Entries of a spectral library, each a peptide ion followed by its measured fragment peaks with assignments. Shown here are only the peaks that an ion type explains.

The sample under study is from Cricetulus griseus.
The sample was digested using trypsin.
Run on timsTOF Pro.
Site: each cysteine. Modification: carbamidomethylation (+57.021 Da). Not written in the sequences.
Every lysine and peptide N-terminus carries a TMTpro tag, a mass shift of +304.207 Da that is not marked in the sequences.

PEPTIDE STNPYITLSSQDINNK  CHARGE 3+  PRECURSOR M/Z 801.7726
> 451.318:12 y1
> 493.291:6 b2
> 565.363:10 y2
> 579.339:4 a3
> 607.331:100 b3
> 679.402:35 y3
> 704.390:7 b4
> 792.481:7 y4
> 839.455:16 a5
> 867.448:56 b5
> 907.512:11 y5
> 980.525:17 b6
> 1063.568:4 b7-H2O
> 1081.579:9 b7
Posterior probability: 99%